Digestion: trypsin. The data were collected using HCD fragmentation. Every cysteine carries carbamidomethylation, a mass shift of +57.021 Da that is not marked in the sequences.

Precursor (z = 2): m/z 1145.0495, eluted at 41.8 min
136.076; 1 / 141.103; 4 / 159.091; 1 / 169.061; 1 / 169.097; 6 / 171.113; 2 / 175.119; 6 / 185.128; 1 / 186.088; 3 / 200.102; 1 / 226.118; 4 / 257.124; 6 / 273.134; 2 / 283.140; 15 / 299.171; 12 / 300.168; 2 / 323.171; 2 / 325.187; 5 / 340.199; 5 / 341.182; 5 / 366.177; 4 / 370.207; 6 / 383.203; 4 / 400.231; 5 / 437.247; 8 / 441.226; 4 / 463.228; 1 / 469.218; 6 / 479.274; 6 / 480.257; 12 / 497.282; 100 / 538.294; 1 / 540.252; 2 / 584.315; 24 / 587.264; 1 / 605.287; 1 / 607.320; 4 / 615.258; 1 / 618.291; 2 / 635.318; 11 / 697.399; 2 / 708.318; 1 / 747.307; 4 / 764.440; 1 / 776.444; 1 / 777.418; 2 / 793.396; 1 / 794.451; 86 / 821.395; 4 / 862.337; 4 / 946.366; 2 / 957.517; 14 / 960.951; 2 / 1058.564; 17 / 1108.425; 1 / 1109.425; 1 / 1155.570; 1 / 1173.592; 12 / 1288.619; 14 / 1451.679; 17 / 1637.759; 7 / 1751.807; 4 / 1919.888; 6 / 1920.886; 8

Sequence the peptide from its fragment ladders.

Precursor: m/z 1145.0495; charge: 2+; neutral mass: 2288.084 Da.

Series: y; read from: C-terminus; start: water plus a proton (19.018):
y1 175.119: +156.101 = R
y3 400.231: +225.112 = a gap that fits P + Q (order open)
y4 497.282: +97.051 = P
y5 584.315: +87.033 = S
y6 697.399: +113.084 = L/I
y7 794.451: +97.052 = P
y8 957.517: +163.066 = Y
y9 1058.564: +101.047 = T
y10 1173.592: +115.028 = D
y11 1288.619: +115.027 = a gap consistent with D
y12 1451.679: +163.060 = Y
y13 1637.759: +186.080 = W
y14 1751.807: +114.048 = N
y16 1919.888: +168.081 = a gap that fits A + P (order open)
The gap from the last y ion to the whole peptide (MH+) is 369.20, which corresponds to unidentified residues

b series, read from the N-terminus, beginning at a proton (1.007):
b2 171.113: +170.106 = a gap that fits A + V, or G + L/I (order open)
b3 299.171: +128.058 = Q
b4 370.207: +71.036 = A
b6 538.294: +168.087 = a gap that fits A + P (order open)

The steps fix [170.106]QA[168.087]NWY[115.027]DTYPLSP[225.112]R, where a mass stands for residues that they leave open. L is written for L/I.

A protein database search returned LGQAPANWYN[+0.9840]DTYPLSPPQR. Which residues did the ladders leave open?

170.106 = LG (calculated 170.106)
168.087 = PA (calculated 168.090)
115.027 = N[+0.9840] (calculated 115.027)
225.112 = PQ (calculated 225.111)
Whole peptide: calculated 2288.086 Da, measured 2288.084.

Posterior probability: 99%
Fragment ions:
| m/z | ion |
|---|---|
| 175.119 | y1 |
| 400.231 | y3 |
| 497.282 | y4 |
| 584.315 | y5 |
| 697.399 | y6 |
| 794.451 | y7 |
| 957.517 | y8 |
| 1058.564 | y9 |
| 1173.592 | y10 |
| 1288.619 | y11 |
| 1451.679 | y12 |
| 1637.759 | y13 |
| 1751.807 | y14 |
| 1919.888 | y16 |
| 171.113 | b2 |
| 299.171 | b3 |
| 370.207 | b4 |
| 538.294 | b6 |
| 383.203 | y3-NH3 |
| 479.274 | y4-H2O |
| 480.257 | y4-NH3 |
| 776.444 | y7-H2O |
| 777.418 | y7-NH3 |
| 1155.570 | y10-H2O |
| 635.318 | b7-NH3 |
| 821.395 | b8-NH3 |
| 141.103 | internal-AP-CO |
| 169.097 | internal-AP |
| 186.088 | internal-GQ |
| 200.102 | internal-QA |
| 226.118 | internal-PQ |
| 257.124 | internal-GQA |
| 283.140 | internal-PAN |
| 323.171 | internal-PPQ |
| 469.218 | internal-PANW |
| 747.307 | internal-PANWYN[+0.9840] |
| 136.076 | immonium Y |
| 159.091 | immonium W |
| 1920.886 | y16+i |